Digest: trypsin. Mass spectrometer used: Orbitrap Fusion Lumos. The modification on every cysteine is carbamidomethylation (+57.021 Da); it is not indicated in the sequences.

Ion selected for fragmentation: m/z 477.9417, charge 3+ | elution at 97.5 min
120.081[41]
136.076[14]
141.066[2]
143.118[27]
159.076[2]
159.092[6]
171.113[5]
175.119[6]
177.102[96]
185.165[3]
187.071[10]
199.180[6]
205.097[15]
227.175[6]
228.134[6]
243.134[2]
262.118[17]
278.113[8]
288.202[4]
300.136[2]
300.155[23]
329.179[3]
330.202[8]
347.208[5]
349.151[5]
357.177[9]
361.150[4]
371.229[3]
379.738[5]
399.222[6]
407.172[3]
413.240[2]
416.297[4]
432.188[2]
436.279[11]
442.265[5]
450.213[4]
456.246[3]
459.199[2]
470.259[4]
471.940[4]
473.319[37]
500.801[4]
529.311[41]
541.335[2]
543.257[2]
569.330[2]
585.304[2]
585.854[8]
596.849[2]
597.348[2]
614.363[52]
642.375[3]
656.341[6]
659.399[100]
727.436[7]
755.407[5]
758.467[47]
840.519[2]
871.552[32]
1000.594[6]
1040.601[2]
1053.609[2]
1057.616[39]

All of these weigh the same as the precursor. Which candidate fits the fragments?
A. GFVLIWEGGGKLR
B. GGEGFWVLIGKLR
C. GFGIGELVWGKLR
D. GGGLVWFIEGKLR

C, namely GFGIGELVWGKLR.

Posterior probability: 99%
Assigned peaks:
- y1, 175.12
- y2, 288.20
- y3, 416.30
- y4, 473.32
- y5, 659.40
- y5 2+, 330.20
- y6, 758.47
- y6 2+, 379.74
- y7, 871.55
- y7 2+, 436.28
- y8, 1000.59
- y8 2+, 500.80
- y9, 1057.62
- y9 2+, 529.31
- y10 2+, 585.85
- y11 2+, 614.36
- b2, 205.10
- b3, 262.12
- y5-NH3, 642.38
- b6-H2O, 543.26
- b7-H2O, 656.34
- b8-H2O, 755.41
- a2, 177.10
- precursor-H2O 3+, 471.94
- internal-GI-CO, 143.12
- internal-GE-CO, 159.08
- internal-GI, 171.11
- internal-GE, 187.07
- internal-GIG, 228.13
- internal-EL, 243.13
- internal-IGE, 300.16
- internal-GIGE, 357.18
- internal-GELV, 399.22
- internal-IGEL, 413.24
- immonium F, 120.08
- immonium W, 159.09